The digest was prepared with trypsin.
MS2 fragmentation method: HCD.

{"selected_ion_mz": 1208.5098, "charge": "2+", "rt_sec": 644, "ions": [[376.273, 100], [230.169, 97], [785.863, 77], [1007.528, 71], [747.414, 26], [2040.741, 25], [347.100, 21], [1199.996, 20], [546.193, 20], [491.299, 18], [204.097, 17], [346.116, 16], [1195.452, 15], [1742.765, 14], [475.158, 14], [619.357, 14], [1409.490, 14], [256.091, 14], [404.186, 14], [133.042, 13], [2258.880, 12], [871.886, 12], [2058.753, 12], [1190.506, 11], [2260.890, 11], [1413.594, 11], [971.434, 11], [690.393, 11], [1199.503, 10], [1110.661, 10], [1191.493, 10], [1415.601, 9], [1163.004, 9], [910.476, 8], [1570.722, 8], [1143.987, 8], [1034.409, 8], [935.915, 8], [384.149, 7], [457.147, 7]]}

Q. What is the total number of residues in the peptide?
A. 19 residues long.

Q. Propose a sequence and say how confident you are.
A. (ac)-SGC(cam)QAQGDC(cam)C(cam)SRPYGAQDK(tmt) - 0.99

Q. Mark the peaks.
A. y1 = 376.273; tag ion = 230.169; y11++ = 785.863; y7 = 1007.528; y5 = 747.414; b18 = 2040.741; b3 = 347.100; p-NH3++ = 1199.996; b5 = 546.193; y2 = 491.299; int GC(cam)Q = 346.116; y13 = 1742.765; b4 = 475.158; y3 = 619.357; b12 = 1409.490; immonium C(cam) = 133.042; y13++ = 871.886; y15++ = 971.434; y4 = 690.393; p-H2O++ = 1199.503; y6 = 910.476; y11 = 1570.722; y18++ = 1143.987; y14++ = 935.915; b4-H2O = 457.147

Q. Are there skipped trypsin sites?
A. None present.

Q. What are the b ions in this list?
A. b3, b4, b5, b12 and b18.

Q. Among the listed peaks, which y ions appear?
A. y1, y2, y3, y4, y5, y6, y7, y11, y13, y14, y15 and y18.

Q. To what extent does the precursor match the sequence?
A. With a calculated m/z of 1208.5175, the error comes to -6.4 ppm.